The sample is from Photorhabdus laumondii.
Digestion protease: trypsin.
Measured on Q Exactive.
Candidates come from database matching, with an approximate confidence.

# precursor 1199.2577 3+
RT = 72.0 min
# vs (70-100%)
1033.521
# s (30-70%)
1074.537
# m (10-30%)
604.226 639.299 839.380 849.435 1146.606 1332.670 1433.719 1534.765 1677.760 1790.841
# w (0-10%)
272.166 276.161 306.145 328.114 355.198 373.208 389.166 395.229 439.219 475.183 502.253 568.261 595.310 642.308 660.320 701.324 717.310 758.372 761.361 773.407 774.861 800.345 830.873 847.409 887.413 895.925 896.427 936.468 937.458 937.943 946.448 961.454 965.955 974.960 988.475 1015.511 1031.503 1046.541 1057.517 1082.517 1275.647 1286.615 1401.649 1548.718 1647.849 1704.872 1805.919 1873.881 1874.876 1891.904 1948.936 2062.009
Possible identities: {"SAFYQLHNLPDDFEITGLTTGELPSPIAEYEK": "almost certain, 99%"}
Calculated monoisotopic mass: 3594.7406 Da | Error: +3.0 ppm | Share of listed intensity explained: 92% | Protein match: PAS domain-containing protein (GPY51_04735, A0A6L9JJW5) | Protein positions: 40-71 | Protein's organism: Photorhabdus laumondii | Measured neutral mass: 3594.751 Da | Residues the ladder does not order: S1-F3, Y4-H7, P10-D11, P26-I27, Y30-K32
What each peak is: 439.22 -> y3 | 568.26 -> y4 | 639.30 -> y5 | 849.44 -> y7 | 936.47 -> y8 | 1033.52 -> y9 | 1146.61 -> y10 | 1275.65 -> y11 | 1332.67 -> y12 | 1433.72 -> y13 | 1534.77 -> y14 | 1647.85 -> y15 | 1704.87 -> y16 | 1805.92 -> y17 | 306.15 -> b3 | 847.41 -> b7 | 961.45 -> b8 | 1074.54 -> b9 | 1286.62 -> b11 | 1401.65 -> b12 | 701.32 -> b12++ | 1548.72 -> b13 | 774.86 -> b13++ | 1677.76 -> b14 | 839.38 -> b14++ | 1790.84 -> b15 | 895.93 -> b15++ | 1891.90 -> b16 | 946.45 -> b16++ | 974.96 -> b17++ | 2062.01 -> b18 | 1031.50 -> b18++ | 1015.51 -> y9-H2O | 1057.52 -> b9-NH3 | 830.87 -> b14-NH3++ | 887.41 -> b15-NH3++ | 1873.88 -> b16-H2O | 1874.88 -> b16-NH3 | 937.94 -> b16-NH3++ | 965.96 -> b17-H2O++ | 1046.54 -> a9 | 328.11 -> int. PDD | 373.21 -> int. TGLT | 389.17 -> int. TTGE | 395.23 -> int. LPSP | 475.18 -> int. PDDF | 595.31 -> int. PSPIAE | 604.23 -> int. PDDFE | 717.31 -> int. PDDFEI | 896.43 -> b15++ isotope | 937.46 -> y8 isotope